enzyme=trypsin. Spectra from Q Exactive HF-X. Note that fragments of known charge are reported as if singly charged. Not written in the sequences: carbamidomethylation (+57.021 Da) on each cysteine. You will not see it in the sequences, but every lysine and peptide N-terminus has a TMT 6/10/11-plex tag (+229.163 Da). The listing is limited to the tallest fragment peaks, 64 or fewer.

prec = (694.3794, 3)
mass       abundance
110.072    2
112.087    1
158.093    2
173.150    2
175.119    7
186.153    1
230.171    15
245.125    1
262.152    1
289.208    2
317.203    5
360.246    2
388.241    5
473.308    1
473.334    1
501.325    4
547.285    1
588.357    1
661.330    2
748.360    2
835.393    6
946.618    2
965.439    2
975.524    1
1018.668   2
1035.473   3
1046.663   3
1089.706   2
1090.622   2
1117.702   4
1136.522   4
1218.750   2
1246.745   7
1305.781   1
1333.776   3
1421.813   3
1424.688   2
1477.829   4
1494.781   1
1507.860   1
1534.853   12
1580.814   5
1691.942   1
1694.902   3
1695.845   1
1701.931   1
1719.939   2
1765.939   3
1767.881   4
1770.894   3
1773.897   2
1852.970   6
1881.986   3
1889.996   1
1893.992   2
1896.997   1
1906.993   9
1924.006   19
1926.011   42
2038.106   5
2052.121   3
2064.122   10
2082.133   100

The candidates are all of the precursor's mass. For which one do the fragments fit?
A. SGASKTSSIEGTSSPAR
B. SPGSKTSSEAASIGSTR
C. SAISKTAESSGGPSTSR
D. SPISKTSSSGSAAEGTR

C; SAISKTAESSGGPSTSR. How many b and y ions does each candidate match? 3 for A, 3 for B, 20 for C and 8 for D.

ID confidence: confident
Peak assignments: y1 = 175.119; y2 = 262.152; y5 = 547.285; y7 = 661.330; y8 = 748.360; y9 = 835.393; y11 = 1035.473; y12 = 1136.522; y14 = 1580.814; b1 = 317.203; b2 = 388.241; b3 = 501.325; b4 = 588.357; b5^2 = 473.308; b6 = 1046.663; b7 = 1117.702; b8 = 1246.745; b9 = 1333.776; b11 = 1477.829; b12 = 1534.853; y1-NH3 = 158.093; y2-NH3 = 245.125; b16-NH3 = 1889.996; a1 = 289.208; a2 = 360.246; a3 = 473.334; a6 = 1018.668; a7 = 1089.706; a8 = 1218.750; a9 = 1305.781; R-NH3 immonium = 112.087; intact tag = 230.171